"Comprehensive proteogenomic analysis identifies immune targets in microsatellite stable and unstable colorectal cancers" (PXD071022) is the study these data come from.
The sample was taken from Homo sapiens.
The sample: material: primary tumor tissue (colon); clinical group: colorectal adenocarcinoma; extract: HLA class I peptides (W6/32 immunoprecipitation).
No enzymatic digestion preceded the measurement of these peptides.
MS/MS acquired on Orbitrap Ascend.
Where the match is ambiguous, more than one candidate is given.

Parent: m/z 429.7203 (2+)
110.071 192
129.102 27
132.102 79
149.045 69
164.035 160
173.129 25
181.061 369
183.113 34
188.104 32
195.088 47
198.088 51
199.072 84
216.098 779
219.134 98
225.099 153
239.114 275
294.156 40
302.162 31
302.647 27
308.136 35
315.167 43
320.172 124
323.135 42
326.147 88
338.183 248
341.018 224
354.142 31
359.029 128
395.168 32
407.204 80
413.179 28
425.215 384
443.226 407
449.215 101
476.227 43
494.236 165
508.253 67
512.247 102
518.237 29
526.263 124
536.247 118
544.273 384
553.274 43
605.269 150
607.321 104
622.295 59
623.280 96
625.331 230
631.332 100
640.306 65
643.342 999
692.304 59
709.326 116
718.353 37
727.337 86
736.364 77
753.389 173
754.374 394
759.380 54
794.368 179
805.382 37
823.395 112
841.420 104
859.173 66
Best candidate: SQVTHSSL
Conf.: confident
Alternatives: none
Modifications: none
Elemental formula: C35H59N11O14
Calculated monoisotopic mass: 857.4243 Da
Precursor mass error: +2.0 ppm
Share of listed intensity explained: 67%
Cleavages seen: 6 of 7
Source protein: Neuron navigator 1 (NAV1, Q8NEY1)
Location: 282-289
Stretches of unproven order: S1-Q2
Labelled peaks:
110.071 192 immonium H
129.102 27 ?
132.102 79 y1+
149.045 69 ?
164.035 160 ?
173.129 25 ?
181.061 369 ?
183.113 34 ?
188.104 32 a2+
195.088 47 ?
198.088 51 b2-H2O+
199.072 84 b2-NH3+
216.098 779 b2+
219.134 98 y2+
225.099 153 int(HS)
239.114 275 int(TH)
294.156 40 ?
302.162 31 ?
302.647 27 ?
308.136 35 int(THS-H2O)
315.167 43 b3+
320.172 124 int(VTH-H2O)
323.135 42 ?
326.147 88 int(THS)
338.183 248 int(VTH)
341.018 224 ?
354.142 31 ?
359.029 128 ?
395.168 32 ?
407.204 80 ?
413.179 28 int(THSS)
425.215 384 y4-H2O+
443.226 407 y4+
449.215 101 ?
476.227 43 ?
494.236 165 ?
508.253 67 ?
512.247 102 ?
518.237 29 ?
526.263 124 y5-H2O+
536.247 118 b5-NH3+
544.273 384 y5+
553.274 43 b5+
605.269 150 ?
607.321 104 ?
622.295 59 b6-H2O+
623.280 96 b6-NH3+
625.331 230 y6-H2O+
631.332 100 ?
640.306 65 b6+
643.342 999 y6+
692.304 59 ?
709.326 116 b7-H2O+
718.353 37 ?
727.337 86 b7+
736.364 77 ?
753.389 173 y7-H2O+
754.374 394 y7-NH3+
759.380 54 ?
794.368 179 ?
805.382 37 ?
823.395 112 ?
841.420 104 ?
859.173 66 ?